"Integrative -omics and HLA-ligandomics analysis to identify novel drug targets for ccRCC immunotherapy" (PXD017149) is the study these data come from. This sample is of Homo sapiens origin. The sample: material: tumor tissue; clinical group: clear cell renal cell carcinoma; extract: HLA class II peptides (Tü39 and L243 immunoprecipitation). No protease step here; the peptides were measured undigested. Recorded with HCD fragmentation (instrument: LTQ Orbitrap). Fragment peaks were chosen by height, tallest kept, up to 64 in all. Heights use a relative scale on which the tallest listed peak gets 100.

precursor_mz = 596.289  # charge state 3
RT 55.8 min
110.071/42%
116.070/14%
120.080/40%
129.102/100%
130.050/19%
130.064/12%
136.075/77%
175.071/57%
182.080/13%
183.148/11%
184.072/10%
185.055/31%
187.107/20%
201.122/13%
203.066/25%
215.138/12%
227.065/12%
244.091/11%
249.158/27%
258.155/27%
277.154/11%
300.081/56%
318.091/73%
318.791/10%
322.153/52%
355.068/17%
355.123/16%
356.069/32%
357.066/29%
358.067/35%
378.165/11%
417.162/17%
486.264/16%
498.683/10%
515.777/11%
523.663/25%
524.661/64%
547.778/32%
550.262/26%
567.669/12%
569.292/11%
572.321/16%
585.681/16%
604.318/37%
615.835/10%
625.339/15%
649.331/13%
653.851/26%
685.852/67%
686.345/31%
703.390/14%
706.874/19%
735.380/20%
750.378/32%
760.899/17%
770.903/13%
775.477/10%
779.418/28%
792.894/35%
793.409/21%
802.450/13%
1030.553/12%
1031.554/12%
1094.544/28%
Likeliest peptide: DSDVYITDKTVLDM[+15.9949]R (almost certain, 99%)
Modified residues: oxidation on M14
Formula: C75H123N19O29S
Bonds covered: 9 of 14
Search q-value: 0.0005
Identified fragments:
136.075,Y immonium
318.091,b(3)
685.852,y(11)(2+)
175.071,a(2)
300.081,b(3)-H2O
322.153,y(2)
604.318,y(10)(2+)
792.894,y(13)(2+)
547.778,y(9)(2+)
750.378,y(6)
185.055,b(2)-H2O
1094.544,y(9)
258.155,y(2)-CH4SO
249.158,int YI-CO
550.262,y(4)
653.851,y(11)-CH4SO(2+)
203.066,b(2)
735.380,y(12)(2+)
417.162,b(4)
760.899,y(13)-CH4SO(2+)
486.264,y(4)-CH4SO
572.321,y(10)-CH4SO(2+)
201.122,int TV
649.331,y(5)
1031.554,y(9)-CH4SO 13C
1030.553,y(9)-CH4SO
215.138,int IT
378.165,int DVY
515.777,y(9)-CH4SO(2+)
277.154,int YI